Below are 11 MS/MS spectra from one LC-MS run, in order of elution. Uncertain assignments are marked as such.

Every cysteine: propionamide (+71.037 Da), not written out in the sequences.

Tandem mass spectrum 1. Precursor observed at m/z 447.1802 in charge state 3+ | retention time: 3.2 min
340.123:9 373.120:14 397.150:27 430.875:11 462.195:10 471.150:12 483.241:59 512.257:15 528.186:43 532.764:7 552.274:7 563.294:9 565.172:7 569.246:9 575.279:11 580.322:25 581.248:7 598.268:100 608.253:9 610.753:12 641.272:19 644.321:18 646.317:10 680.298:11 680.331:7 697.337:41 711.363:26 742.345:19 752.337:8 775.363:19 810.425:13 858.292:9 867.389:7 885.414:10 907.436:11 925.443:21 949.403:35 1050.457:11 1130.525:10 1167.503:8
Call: CDTCMM[Oxidation]NVHK
P(correct): 0.90
Alternative assignments: nothing close
Interpreted peaks: 373.120 b3-H2O, 565.172 b4, 580.322 y5-CH4SO, 644.321 y5, 711.363 y6-CH4SO, 775.363 y6, 885.414 y7-CH4SO, 949.403 y7, 1050.457 y8

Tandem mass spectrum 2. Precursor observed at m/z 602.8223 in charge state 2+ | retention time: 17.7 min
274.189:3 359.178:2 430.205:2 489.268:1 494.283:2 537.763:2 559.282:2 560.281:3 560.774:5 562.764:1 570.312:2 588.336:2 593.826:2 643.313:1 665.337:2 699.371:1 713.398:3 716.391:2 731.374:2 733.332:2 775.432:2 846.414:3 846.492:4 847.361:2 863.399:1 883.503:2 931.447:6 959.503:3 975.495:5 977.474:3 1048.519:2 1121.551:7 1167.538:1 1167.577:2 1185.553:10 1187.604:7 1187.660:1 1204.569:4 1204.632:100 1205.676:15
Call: RASDTLSAEVR
P(correct): 0.90
Alternative assignments: nothing close
Interpreted peaks: 274.189 y2, 430.205 b4, 731.374 b7, 775.432 y7, 931.447 b9, 977.474 y9, 1048.519 y10, 1204.632 precursor

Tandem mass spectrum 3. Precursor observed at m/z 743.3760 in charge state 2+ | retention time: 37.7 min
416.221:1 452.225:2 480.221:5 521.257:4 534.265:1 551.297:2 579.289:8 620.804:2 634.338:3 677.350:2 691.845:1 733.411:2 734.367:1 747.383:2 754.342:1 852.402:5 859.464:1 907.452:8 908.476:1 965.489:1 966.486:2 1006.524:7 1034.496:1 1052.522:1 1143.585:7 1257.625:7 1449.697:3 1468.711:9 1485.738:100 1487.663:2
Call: DLNHVCVISETGK
P(correct): 0.99
Alternative assignments: nothing close
Interpreted peaks: 452.225 a4, 480.221 b4, 521.257 y5, 551.297 a5, 579.289 b5, 620.804 y11-NH3^2, 634.338 y6, 677.350 y12-NH3^2, 733.411 y7, 734.367 precursor-H2O^2, 852.402 b7, 907.452 y8, 965.489 b8, 1006.524 y9, 1052.522 b9, 1143.585 y10, 1257.625 y11, 1485.738 precursor

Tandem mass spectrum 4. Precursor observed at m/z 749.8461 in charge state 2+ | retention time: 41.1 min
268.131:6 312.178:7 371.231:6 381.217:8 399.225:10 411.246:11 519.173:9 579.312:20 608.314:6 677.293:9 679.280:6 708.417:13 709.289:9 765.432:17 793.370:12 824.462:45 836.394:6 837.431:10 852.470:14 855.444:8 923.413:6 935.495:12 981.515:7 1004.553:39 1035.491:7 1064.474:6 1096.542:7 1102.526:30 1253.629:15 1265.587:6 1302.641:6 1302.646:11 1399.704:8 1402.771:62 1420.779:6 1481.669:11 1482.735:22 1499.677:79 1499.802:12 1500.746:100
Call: FCIQQVGDM[Oxidation]TNR
P(correct): 0.60
Alternative assignments: nothing close
Interpreted peaks: 709.289 y6, 1064.474 y9

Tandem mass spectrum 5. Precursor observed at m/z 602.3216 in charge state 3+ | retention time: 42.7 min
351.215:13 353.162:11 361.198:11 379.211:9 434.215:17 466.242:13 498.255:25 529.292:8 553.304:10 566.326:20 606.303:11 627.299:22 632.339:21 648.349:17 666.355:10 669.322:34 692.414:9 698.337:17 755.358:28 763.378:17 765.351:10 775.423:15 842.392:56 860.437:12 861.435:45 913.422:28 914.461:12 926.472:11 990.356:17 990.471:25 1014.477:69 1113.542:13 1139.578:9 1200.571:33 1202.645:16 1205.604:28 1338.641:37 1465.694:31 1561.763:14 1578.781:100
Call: LILGAHSVTASGAEHWR
P(correct): 0.99
Alternative assignments: nothing close
Interpreted peaks: 361.198 y2, 379.211 internal LGAH, 498.255 y3, 627.299 y4, 669.322 y12^2, 692.414 b7, 698.337 y5, 755.358 y6, 842.392 y7, 913.422 y8, 1014.477 y9, 1113.542 y10, 1200.571 y11, 1465.694 y14, 1561.763 y15-NH3, 1578.781 y15

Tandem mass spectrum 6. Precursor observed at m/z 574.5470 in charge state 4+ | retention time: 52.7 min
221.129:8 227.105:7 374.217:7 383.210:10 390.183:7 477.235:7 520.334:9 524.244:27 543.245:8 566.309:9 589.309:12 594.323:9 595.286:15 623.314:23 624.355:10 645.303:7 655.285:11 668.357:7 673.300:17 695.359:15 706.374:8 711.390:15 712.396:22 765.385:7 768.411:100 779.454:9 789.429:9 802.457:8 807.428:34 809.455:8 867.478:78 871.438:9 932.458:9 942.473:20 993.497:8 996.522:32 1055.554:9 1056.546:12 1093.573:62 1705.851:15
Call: TFTGEHVVALM[Oxidation]PEVGSLQHAR
P(correct): 0.99
Alternative assignments: nothing close
Interpreted peaks: 221.129 a2, 383.210 y3, 624.355 y5, 645.303 a6, 655.285 b6-H2O, 673.300 b6, 711.390 y6, 768.411 y7, 867.478 y8, 871.438 b8, 942.473 b9, 996.522 y9, 1055.554 b10, 1093.573 y10

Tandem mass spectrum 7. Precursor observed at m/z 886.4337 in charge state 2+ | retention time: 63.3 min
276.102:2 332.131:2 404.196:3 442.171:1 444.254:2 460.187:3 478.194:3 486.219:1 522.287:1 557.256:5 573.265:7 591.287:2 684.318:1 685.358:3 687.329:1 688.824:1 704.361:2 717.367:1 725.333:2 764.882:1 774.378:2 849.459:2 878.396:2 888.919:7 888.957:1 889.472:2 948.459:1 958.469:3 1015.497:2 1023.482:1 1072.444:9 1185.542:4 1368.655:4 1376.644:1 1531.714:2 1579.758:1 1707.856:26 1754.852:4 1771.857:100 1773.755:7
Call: KM[Oxidation]GAPESGLAEYLFDK
P(correct): 0.90
Alternative assignments: nothing close
Interpreted peaks: 404.196 b4, 522.287 y4, 685.358 y5, 958.469 b10, 1368.655 y12, 1579.758 y15-CH4SO, 1771.857 precursor

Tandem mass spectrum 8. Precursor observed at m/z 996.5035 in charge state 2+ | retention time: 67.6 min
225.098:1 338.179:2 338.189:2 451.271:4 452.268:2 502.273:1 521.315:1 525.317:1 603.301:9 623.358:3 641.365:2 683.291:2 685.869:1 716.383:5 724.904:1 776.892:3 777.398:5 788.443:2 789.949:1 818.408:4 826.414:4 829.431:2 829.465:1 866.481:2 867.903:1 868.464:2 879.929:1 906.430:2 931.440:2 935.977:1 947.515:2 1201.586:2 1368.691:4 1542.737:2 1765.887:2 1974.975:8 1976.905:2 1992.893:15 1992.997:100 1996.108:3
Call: [Gln->pyro-Glu]-QQLSPSPGQEAGILPETEK
P(correct): 0.90
Alternative assignments: nothing close
Interpreted peaks: 603.301 y5, 716.383 y6, 776.892 y15^2, 777.398 y15^2+i, 829.465 y7, 868.464 y8-H2O, 906.430 b9, 1368.691 y13

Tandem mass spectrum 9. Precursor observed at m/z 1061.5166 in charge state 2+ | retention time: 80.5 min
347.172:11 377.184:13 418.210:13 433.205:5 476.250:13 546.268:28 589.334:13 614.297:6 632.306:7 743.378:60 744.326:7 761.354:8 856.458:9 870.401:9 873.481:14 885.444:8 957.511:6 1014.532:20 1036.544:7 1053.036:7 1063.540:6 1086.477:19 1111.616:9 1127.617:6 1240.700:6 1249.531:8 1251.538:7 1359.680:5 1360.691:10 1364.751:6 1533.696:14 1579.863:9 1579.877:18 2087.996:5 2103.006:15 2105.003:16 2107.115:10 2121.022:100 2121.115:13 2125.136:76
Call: TFQVLGNLYSEGDCTYLK
P(correct): 0.90
Alternative assignments: nothing close
Interpreted peaks: 377.184 b3, 476.250 b4, 589.334 b5, 743.378 b7-NH3, 856.458 b8-NH3, 870.401 y7, 873.481 b8, 1036.544 b9, 1086.477 y9, 1249.531 y10, 1533.696 y13

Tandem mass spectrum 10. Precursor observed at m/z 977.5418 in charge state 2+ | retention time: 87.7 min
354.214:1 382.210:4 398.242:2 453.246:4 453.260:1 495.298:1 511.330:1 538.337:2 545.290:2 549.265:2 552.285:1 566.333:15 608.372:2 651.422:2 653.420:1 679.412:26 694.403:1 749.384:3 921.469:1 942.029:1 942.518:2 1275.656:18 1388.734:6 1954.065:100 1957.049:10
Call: APGGGLILPGSLTASLECVK
P(correct): 0.90
Alternative assignments: nothing close
Interpreted peaks: 382.210 internal PGGGL, 453.246 b6, 538.337 a7, 549.265 y4, 552.285 y10-H2O^2, 566.333 b7, 651.422 a8, 679.412 b8, 749.384 y6, 921.469 y8, 942.029 y19^2, 1275.656 y12, 1388.734 y13, 1954.065 precursor

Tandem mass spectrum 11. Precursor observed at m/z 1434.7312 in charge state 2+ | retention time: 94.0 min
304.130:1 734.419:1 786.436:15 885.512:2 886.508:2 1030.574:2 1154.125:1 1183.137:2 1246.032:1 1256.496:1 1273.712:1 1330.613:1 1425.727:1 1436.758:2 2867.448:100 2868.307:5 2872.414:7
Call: YNTDAM[Oxidation]TTAVALNNVQFLVPIDGGVTK
P(correct): 0.60
Alternative assignments: nothing close
Interpreted peaks: 786.436 y8, 885.512 y9, 886.508 y9+i, 1273.712 y12, 1425.727 precursor-H2O^2

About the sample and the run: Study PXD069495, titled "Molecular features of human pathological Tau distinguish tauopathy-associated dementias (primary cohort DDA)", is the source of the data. The material is from Homo sapiens. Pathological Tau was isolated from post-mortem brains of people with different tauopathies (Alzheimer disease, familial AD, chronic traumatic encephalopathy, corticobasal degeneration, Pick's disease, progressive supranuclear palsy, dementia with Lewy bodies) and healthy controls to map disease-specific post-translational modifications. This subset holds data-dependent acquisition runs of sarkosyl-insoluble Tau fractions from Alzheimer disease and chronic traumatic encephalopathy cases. Experimental condition: material: cerebral cortex; clinical group: chronic traumatic encephalopathy; extract: sarkosyl-insoluble fraction. Digestion: trypsin. The measurements were made on timsTOF Pro.